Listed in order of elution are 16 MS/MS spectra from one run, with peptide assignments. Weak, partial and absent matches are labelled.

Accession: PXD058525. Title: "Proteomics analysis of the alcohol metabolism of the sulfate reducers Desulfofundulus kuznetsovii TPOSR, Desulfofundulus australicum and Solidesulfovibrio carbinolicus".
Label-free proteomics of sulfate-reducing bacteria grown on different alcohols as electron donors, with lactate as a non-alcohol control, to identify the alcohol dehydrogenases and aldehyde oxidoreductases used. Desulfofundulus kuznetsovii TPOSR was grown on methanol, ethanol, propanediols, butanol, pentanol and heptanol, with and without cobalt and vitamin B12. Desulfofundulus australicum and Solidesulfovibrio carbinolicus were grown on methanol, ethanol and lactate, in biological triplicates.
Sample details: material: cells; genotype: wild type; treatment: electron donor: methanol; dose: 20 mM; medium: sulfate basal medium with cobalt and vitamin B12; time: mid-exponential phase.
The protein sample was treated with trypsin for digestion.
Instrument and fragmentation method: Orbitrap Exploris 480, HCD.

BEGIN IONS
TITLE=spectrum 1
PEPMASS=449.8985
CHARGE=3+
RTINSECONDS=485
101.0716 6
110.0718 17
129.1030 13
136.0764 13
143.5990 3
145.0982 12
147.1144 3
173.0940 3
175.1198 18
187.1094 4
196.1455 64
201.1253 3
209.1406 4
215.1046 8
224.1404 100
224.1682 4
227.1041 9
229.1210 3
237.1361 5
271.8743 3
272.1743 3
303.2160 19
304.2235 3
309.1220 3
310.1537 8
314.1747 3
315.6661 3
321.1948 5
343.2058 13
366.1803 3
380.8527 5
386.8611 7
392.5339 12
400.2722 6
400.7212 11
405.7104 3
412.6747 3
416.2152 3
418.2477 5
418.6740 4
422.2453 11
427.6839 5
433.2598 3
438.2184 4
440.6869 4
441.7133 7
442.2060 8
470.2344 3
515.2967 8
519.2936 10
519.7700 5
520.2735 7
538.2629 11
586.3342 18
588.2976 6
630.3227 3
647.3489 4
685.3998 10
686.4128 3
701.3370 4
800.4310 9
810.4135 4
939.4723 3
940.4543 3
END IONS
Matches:
1. TAHVEYQTDKR: secure
Theoretical neutral mass: 1346.6579 Da
From protein: Elongation factor Tu (tuf, A0A4P6HN18)
Precursor neutral mass: 1346.674 Da
Order not shown by the fragments: none
Labelled peaks:
ion	m/z
y1	175.12
y2	303.22
y3	418.25
y4	519.29
y5	647.35
y6	810.41
y6^2	405.71
y7	939.47
y7^2	470.23
y8^2	519.77
y9^2	588.30
y9^3	392.53
y10^3	416.22
b2	173.09
b3	310.15
b5	538.26
b6	701.34
y2-NH3^2	143.60
y5-NH3	630.32
y5-NH3^2	315.67
a2	145.10
internal HVE	366.18
immonium Q	101.07
immonium H	110.07
immonium Y	136.08
y8^2 iso1	520.27

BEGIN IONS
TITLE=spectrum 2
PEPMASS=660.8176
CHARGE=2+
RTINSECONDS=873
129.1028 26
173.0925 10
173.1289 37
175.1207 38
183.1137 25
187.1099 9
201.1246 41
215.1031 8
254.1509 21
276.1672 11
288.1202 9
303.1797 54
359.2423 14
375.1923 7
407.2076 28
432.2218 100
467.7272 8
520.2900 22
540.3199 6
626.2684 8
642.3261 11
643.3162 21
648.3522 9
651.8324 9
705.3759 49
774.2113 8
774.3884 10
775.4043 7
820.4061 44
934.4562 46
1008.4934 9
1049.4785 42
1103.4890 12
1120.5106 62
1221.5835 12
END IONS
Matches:
1. VTADNN(deam)GQIMTR: secure
Theoretical neutral mass: 1319.6140 Da
From protein: Lipoprotein (C3Y92_17900, A0A4P6I4T0)
Precursor neutral mass: 1319.621 Da
Order not shown by the fragments: none
Labelled peaks:
ion	m/z
y1	175.12
y2	276.17
y3	407.21
y4	520.29
y5	648.35
y6	705.38
y7	820.41
y8	934.46
y8^2	467.73
y9	1049.48
y10	1120.51
y11	1221.58
b2	201.12
y10-NH3	1103.49
b2-H2O	183.11
b3-H2O	254.15
a2	173.13
internal TA	173.09
internal TAD	288.12

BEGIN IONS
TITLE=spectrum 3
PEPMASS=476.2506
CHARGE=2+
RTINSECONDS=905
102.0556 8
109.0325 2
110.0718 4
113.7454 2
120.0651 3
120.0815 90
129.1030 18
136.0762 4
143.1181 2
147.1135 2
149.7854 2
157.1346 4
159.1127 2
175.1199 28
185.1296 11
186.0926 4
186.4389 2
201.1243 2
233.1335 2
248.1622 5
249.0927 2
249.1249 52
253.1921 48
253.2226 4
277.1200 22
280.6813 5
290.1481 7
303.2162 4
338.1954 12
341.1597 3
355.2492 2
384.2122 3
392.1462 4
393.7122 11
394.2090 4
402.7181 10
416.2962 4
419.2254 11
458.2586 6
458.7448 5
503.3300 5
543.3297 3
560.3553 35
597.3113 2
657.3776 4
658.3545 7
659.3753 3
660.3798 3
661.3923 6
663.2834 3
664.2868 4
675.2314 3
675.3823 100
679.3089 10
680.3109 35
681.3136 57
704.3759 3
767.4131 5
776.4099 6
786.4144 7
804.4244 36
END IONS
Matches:
1. FEDGSIKR: secure
Theoretical neutral mass: 950.4821 Da
From protein: Small ribosomal subunit protein uS2 (rpsB, A0A4P6HGZ6)
Precursor neutral mass: 950.487 Da
Order not shown by the fragments: none
Labelled peaks:
ion	m/z
y1	175.12
y2	303.22
y3	416.30
y4	503.33
y5	560.36
y5^2	280.68
y6	675.38
y6^2	338.20
y7	804.42
y7^2	402.72
b2	277.12
b3	392.15
y5-NH3	543.33
y6-H2O	657.38
y6-NH3	658.35
y7-H2O	786.41
y7-H2O^2	393.71
a2	249.12
internal SI	201.12
immonium E	102.06
immonium F	120.08

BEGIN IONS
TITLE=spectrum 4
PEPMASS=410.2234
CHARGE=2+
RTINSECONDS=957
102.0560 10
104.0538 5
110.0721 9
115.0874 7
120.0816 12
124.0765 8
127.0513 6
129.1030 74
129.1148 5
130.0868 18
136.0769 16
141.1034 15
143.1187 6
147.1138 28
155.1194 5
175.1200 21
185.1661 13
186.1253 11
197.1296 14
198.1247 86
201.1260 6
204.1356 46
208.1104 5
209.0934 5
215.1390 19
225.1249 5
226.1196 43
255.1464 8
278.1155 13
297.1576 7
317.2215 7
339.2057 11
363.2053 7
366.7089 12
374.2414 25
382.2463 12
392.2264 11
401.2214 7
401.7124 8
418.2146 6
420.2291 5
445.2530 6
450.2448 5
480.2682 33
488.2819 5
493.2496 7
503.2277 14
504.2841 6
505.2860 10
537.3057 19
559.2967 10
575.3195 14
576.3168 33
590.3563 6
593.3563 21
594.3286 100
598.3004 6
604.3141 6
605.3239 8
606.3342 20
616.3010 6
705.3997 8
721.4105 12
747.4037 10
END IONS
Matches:
1. GS(-h2o)VGYGLGK: probable
Theoretical neutral mass: 818.4287 Da
From protein: Small ribosomal subunit protein uS5 (rpsE, A0A4P6HNS7)
Precursor neutral mass: 818.432 Da
Order not shown by the fragments: G1-S2
Labelled peaks:
ion	m/z
y1	147.11
y2	204.14
y3	317.22
y4	374.24
y5	537.31
y6	594.33
b2	127.05
b3	226.12
b6	503.23
y1-H2O	129.10
y1-NH3	130.09
y2-H2O	186.13
b3-H2O	208.11
b7-H2O	598.30
a3	198.12
prec-H2O^2	401.22
prec-NH3^2	401.71
internal GYG	278.12
immonium Y	136.08

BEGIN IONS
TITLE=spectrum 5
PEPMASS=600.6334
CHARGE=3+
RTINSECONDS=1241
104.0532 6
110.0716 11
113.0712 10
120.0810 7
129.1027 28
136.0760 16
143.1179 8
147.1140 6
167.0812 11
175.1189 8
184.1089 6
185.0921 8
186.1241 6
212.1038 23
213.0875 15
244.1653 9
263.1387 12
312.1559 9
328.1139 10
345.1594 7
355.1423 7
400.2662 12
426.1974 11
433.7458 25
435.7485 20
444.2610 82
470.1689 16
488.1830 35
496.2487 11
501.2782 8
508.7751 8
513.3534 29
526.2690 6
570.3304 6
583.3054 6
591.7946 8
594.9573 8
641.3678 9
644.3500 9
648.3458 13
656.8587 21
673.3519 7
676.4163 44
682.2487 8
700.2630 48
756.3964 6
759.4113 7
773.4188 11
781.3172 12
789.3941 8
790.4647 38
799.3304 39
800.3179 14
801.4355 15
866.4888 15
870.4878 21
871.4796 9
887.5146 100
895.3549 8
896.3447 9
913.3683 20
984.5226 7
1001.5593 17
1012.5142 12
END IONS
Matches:
1. GMTT(-h2o)DPDVNPNYIRPK: uncertain
2. GMT(-h2o)TDPDVNPNYIRPK: uncertain
3. GMTTD(-h2o)PDVNPNYIRPK: outside chance
From protein: Adenylylsulfate reductase subunit A (SAMN02745219_03058, A0A1M6L506)
Precursor neutral mass: 1798.878 Da
Labelled peaks (first sequence):
ion	m/z
y1	147.11
y2	244.17
y3	400.27
y4	513.35
y5	676.42
y6	790.46
y7	887.51
y7^2	444.26
y8	1001.56
y8^2	501.28
y11^2	656.86
b5	488.18
b7	700.26
b8	799.33
b9	913.37
y1-H2O	129.10
y7-NH3	870.49
y7-NH3^2	435.75
y8-NH3	984.52
y11-NH3^2	648.35
b4-H2O	355.14
b5-H2O	470.17
b7-H2O	682.25
b8-H2O	781.32
b9-H2O	895.35
b9-NH3	896.34
prec-NH3^3	594.96
internal TT(-h2o)-H2O	167.08
internal NP-CO	184.11
internal TT(-h2o)	185.09
internal NP	212.10
internal DP	213.09
internal PDV	312.16
internal DPD	328.11
internal PDVN	426.20
internal PNYIR	644.35
immonium M	104.05
immonium Y	136.08

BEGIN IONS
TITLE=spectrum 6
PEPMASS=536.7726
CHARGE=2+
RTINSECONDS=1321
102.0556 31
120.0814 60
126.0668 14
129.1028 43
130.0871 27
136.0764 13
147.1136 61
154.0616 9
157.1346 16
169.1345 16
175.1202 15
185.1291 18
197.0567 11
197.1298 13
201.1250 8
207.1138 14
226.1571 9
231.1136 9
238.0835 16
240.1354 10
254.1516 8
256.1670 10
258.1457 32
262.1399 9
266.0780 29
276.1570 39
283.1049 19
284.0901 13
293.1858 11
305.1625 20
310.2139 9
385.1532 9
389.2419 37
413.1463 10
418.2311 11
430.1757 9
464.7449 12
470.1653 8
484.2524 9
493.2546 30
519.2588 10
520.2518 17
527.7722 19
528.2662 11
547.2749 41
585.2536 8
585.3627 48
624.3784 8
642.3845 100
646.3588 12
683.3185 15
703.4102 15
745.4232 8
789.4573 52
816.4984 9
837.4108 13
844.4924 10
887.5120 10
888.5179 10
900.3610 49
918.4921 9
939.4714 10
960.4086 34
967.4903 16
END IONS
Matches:
1. N(-nh3)GEFGPVIEK: favoured
Precursor neutral mass: 1071.531 Da
Labelled peaks:
ion	m/z
y1	147.11
y2	276.16
y3	389.24
y5	585.36
y5^2	293.19
y6	642.38
y7	789.46
y8	918.49
b3	284.09
y1-H2O	129.10
y1-NH3	130.09
y2-H2O	258.15
y6-H2O	624.38
b3-H2O	266.08
b4-H2O	413.15
b5-H2O	470.17
prec-H2O^2	527.77
prec-NH3^2	528.27
internal PV-CO	169.13
internal PV	197.13
internal GPV	254.15
internal PVI	310.21
immonium E	102.06
immonium F	120.08

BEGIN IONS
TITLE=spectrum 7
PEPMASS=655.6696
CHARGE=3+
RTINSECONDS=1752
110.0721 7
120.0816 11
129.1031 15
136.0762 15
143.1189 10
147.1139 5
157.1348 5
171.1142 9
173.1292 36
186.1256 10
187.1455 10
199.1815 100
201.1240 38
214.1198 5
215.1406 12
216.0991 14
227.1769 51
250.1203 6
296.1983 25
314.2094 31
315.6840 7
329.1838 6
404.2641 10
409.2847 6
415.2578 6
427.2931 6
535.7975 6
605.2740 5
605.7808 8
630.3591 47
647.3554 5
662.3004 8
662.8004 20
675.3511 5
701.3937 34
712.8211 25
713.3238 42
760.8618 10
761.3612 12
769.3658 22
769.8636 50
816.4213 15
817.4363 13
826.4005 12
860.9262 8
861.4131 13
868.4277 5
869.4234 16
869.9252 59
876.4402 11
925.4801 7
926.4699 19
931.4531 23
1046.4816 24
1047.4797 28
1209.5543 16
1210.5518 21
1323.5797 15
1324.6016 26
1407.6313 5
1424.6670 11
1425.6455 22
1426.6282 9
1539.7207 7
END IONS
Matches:
1. ILSILTN(deam)YDDDAPETRK: uncertain
Precursor neutral mass: 1963.987 Da
Labelled peaks:
ion	m/z
y1	147.11
y3	404.26
y5	630.36
y5^2	315.68
y6	701.39
y7	816.42
y8	931.45
y9	1046.48
y10	1209.55
y10^2	605.27
y11^2	662.80
y12	1425.65
y12^2	713.32
y13^2	769.86
y14^2	826.40
y15^2	869.93
y16^2	926.47
b2	227.18
b3	314.21
b4	427.29
y1-H2O	129.10
y12-H2O	1407.63
y13-H2O^2	760.86
y15-H2O^2	860.93
y15-NH3^2	861.41
b3-H2O	296.20
b4-H2O	409.28
a2	199.18
internal LS-CO	173.13
internal LT-CO	187.15
internal LS	201.12
internal LT	215.14
internal SILT	415.26
immonium Y	136.08
y13-H2O^2 iso1	761.36
y9 iso1	1047.48
y10 iso1	1210.55

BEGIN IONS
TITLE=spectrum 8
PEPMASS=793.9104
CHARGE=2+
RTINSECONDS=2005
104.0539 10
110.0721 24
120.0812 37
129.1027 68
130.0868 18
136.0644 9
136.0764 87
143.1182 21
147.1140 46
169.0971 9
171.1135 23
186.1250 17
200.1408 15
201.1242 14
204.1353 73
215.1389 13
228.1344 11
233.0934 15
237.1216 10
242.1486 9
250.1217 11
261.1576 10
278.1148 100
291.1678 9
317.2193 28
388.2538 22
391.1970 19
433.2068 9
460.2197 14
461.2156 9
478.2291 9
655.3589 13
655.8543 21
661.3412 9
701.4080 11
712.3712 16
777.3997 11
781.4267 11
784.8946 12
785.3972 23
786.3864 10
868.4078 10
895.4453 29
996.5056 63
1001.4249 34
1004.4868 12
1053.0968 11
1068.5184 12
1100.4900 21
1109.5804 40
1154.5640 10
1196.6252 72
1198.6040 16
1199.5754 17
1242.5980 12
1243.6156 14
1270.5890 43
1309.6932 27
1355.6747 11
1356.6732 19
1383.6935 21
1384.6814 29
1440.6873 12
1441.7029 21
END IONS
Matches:
1. YNLSLTGDDVVALGK + a sodium ion in place of a proton (+21.982 Da) (site open): probable
From protein: Aldehyde ferredoxin oxidoreductase (C3Y92_00790, A0A4V0YQC8)
Precursor neutral mass: 1585.806 Da
Labelled peaks:
ion	m/z
y1	147.11
y2	204.14
y3	317.22
y4	388.25
y7	701.41
y9	895.45
y10	996.51
y11	1109.58
y12	1196.63
y13	1309.69
y13^2	655.36
y14^2	712.37
b2	278.11
b3	391.20
b4	478.23
b9	1001.42
b10	1100.49
b11	1199.58
b12	1270.59
b13	1383.69
b14	1440.69
y1-H2O	129.10
y1-NH3	130.09
y2-H2O	186.13
b4-H2O	460.22
a2	250.12
a12	1242.60
prec-H2O^2	784.89
prec-NH3^2	785.40
internal VA-CO	143.12
internal VA	171.11
internal NL-CO	200.14
internal LS	201.12
internal LT	215.14
internal NL	228.13
internal ALG	242.15
immonium Y	136.08
b14 iso1	1441.70

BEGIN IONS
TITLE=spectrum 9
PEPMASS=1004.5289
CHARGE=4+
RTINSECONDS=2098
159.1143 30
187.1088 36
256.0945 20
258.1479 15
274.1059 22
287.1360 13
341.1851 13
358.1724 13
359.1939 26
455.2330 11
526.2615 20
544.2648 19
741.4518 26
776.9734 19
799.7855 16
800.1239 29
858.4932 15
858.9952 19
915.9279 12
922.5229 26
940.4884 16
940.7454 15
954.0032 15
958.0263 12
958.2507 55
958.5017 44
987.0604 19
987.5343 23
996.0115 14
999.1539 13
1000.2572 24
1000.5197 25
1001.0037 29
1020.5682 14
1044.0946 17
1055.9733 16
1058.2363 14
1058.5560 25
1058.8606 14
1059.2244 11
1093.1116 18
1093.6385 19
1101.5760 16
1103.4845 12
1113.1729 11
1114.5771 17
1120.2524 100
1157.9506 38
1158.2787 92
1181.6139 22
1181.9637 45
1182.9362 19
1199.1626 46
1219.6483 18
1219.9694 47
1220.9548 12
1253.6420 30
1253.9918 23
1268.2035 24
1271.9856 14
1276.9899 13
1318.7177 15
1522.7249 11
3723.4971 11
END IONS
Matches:
1. SVATNALGEDYMKTHPDVLEQYAPYGLTK(me3)PIPANLR: outside chance
Precursor neutral mass: 4014.086 Da
Labelled peaks:
ion	m/z
y13^2	741.45
y14^2	776.97
y15^2	858.49
y16^2	922.52
y17^2	987.06
y19^2	1093.11
y21^2	1199.16
y21^3	799.79
y27^3	1058.24
y29^3	1120.25
y30^3	1157.95
y32^3	1219.65
y34^3	1276.99
b2	187.11
b3	258.15
b4	359.19
b6	544.26
b17^2	915.93
b32^3	1181.61
b4-H2O	341.19
b5-H2O	455.23
b6-H2O	526.26
b11-H2O	1103.48
a2	159.11
prec-NH3^4	1000.26
internal ATN	287.14
internal ATNA	358.17
y21^3 iso1	800.12
y15^2 iso1	859.00
y30^3 iso1	1158.28

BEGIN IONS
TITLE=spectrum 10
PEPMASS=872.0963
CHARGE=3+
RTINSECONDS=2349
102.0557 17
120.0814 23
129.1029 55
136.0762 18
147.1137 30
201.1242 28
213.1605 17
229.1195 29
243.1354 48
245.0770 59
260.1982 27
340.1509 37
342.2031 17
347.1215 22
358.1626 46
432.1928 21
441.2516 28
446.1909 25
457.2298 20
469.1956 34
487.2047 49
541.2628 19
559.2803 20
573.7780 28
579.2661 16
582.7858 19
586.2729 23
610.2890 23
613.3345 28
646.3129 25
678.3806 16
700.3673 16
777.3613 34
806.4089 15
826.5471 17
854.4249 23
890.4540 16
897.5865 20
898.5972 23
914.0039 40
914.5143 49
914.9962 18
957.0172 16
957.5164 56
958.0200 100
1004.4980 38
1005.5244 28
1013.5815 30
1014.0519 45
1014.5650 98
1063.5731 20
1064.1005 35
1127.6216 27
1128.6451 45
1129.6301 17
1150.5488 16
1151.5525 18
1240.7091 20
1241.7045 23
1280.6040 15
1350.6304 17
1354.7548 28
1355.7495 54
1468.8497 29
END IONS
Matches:
1. TEIHEPVEQTVAQFNLMADEVGR at M+1: uncertain
2. TEIHEPVEQTVAQ(deam)FNLMADEVGR: outside chance
From protein: Methyl-accepting chemotaxis protein (C3Y92_09005, A0A4P6HKB3)
Precursor neutral mass: 2613.267 Da (M+1 peak)
Labelled peaks (first sequence):
ion	m/z
y6	646.31
y7	777.36
y8	890.45
y9	1004.50
y10	1151.55
y12	1350.63
b5	610.29
b7	806.41
b10^2	582.79
b10-H2O^2	573.78
immonium E	102.06
immonium F	120.08

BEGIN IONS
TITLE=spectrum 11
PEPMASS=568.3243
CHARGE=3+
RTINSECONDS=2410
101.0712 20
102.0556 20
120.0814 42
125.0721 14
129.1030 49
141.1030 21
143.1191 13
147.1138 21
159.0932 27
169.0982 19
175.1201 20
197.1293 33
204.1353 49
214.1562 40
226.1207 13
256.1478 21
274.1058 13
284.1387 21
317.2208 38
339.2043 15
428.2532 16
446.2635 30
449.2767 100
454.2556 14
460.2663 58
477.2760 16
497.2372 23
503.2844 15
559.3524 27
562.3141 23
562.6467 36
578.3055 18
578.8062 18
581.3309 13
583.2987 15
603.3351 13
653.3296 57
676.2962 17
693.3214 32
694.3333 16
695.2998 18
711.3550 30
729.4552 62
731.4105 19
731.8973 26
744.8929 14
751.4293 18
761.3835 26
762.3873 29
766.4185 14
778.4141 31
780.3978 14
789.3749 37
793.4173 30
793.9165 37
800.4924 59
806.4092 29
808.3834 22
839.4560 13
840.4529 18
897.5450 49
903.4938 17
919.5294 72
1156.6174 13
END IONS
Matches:
1. QLSADVGIPAGLIELGK, carrying a sodium ion in place of a proton (+21.982 Da) at an undetermined site: probable
From protein: L-threonine dehydrogenase (C3Y92_00550, A0A4P6HFU0)
Precursor neutral mass: 1701.951 Da
Labelled peaks:
ion	m/z
y1	147.11
y2	204.14
y3	317.22
y4	446.26
y5	559.35
y7	729.46
y8	800.49
y9	897.55
y9^2	449.28
y15^2	731.41
b7	693.32
b8	806.41
y1-H2O	129.10
y4-H2O	428.25
b7-NH3	676.30
b8-NH3	789.37
a1	101.07
a2	214.16
a8	778.41
prec-H2O^3	562.31
prec-NH3^3	562.65
internal PAG	226.12
internal GIPA	339.20
internal PAGLIE	581.33
immonium E	102.06

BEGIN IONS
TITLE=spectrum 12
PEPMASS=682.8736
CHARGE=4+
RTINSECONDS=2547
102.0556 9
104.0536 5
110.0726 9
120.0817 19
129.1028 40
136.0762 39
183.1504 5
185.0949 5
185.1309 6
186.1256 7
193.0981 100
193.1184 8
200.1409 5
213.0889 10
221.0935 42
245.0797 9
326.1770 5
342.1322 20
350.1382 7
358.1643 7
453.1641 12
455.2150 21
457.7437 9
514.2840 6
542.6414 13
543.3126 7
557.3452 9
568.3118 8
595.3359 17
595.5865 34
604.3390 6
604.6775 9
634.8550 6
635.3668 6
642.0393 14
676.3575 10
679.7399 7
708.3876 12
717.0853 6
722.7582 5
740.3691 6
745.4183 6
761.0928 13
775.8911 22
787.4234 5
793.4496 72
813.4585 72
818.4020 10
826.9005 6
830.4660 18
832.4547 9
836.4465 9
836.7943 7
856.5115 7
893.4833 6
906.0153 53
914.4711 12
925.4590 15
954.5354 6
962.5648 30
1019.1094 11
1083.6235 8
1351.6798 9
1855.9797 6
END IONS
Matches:
1. GYEPDELLGKPLFQLIPEEDRLR at M+1: secure
Theoretical neutral mass: 2726.4279 Da
From protein: histidine kinase (C3Y92_04730, A0A4P6HJF2)
Precursor neutral mass: 2727.465 Da (M+1 peak)
Order not shown by the fragments: G1-Y2, G9-K10, P11-L12, Q14-L15, P17-R23
Labelled peaks:
ion	m/z
y7	914.47
y7^2	457.74
y8^2	514.28
y10^2	634.86
y11^2	708.39
y13^2	813.46
y13^3	542.64
y15^2	906.02
y15^3	604.34
y16^2	962.56
y16^3	642.04
y17^2	1019.11
y17^3	679.74
y18^2	1083.62
y18^3	722.76
y19^3	761.09
y20^3	793.45
y20^4	595.34
y21^3	836.45
b2	221.09
b3	350.14
a2	193.10
internal PD-CO	185.09
internal GK	186.13
internal PD	213.09
internal DE	245.08
internal EPD	342.13
internal DEL	358.16
internal PDEL	455.22
immonium E	102.06
immonium F	120.08
immonium Y	136.08
y20^4 iso1	595.59
y15^3 iso1	604.68

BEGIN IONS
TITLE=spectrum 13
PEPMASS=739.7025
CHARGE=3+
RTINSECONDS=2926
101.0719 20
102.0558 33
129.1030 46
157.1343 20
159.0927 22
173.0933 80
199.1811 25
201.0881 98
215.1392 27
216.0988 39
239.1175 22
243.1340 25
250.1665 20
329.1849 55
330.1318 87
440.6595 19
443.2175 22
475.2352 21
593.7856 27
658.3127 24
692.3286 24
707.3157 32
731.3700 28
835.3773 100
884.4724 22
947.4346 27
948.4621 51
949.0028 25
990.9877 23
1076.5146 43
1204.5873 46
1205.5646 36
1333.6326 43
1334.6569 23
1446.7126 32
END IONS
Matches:
1. AEEISQIIEQQIQH(ox)YESR: favoured
Precursor neutral mass: 2216.086 Da
Labelled peaks:
ion	m/z
y5	707.32
y6	835.38
y7	948.46
y8	1076.51
y9	1204.59
y10	1333.63
y11	1446.71
b2	201.09
b3	330.13
b4	443.22
b6	658.31
b8	884.47
y9-H2O^2	593.79
a2	173.09
internal EI-CO	215.14
internal SQ	216.10
internal EI	243.13
internal ISQ	329.18
immonium Q	101.07
immonium E	102.06

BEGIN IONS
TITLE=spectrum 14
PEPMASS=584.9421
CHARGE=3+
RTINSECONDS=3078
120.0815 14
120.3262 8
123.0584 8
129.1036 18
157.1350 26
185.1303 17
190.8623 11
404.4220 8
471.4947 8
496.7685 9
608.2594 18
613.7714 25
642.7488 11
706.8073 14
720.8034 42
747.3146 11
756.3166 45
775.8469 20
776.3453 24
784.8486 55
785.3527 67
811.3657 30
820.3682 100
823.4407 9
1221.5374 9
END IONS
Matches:
1. IAGVADYMALGVEMFK, carrying a calcium ion in place of two protons (+37.947 Da) at an undetermined site: uncertain
Precursor neutral mass: 1751.804 Da
Labelled peaks:
ion	m/z
y10^2	613.77
y12^2	706.81
y14^2	784.85
y15^2	820.37
b2	185.13
y1-H2O	129.10
y14-H2O^2	775.85
y15-H2O^2	811.37
a2	157.14
immonium F	120.08
y14-H2O^2 iso1	776.35
y14^2 iso1	785.35

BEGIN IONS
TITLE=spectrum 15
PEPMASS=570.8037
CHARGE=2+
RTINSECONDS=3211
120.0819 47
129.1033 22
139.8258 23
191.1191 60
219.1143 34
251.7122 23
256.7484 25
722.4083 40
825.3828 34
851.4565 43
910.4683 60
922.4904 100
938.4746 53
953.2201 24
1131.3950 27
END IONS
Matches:
1. AFAEALEAILA, carrying a sodium ion in place of a proton (+21.982 Da) at an undetermined site: probable
From protein: Acetylornithine aminotransferase (argD, A0A4P6HPV3)
Precursor neutral mass: 1139.593 Da
Labelled peaks:
ion	m/z
y7	722.41
y8	851.46
y9	922.49
b2	219.11
b8	825.38
b9	938.47
a2	191.12
a9	910.47
immonium F	120.08

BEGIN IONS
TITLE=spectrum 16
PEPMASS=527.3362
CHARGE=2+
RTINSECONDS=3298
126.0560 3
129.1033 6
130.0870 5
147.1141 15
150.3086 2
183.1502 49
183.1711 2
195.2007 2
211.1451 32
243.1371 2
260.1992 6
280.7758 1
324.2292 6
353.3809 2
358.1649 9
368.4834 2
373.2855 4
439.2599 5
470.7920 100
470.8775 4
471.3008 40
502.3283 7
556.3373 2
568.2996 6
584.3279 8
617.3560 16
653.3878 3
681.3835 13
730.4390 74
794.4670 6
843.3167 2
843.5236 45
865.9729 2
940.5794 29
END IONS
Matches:
1. LPILDELLK: secure
Theoretical neutral mass: 1052.6481 Da
From protein: Uridine kinase (C3Y92_01190, A0A4P6HHG7)
Precursor neutral mass: 1052.658 Da
Order not shown by the fragments: none
Labelled peaks:
ion	m/z
y1	147.11
y2	260.20
y3	373.29
y4	502.33
y5	617.36
y6	730.44
y7	843.52
y8	940.58
y8^2	470.79
b2	211.15
b3	324.23
b6	681.38
b7	794.47
y1-H2O	129.10
y1-NH3	130.09
a2	183.15
a6	653.39
internal EL	243.14
internal LDE	358.16
internal PILD	439.26
internal PILDE	568.30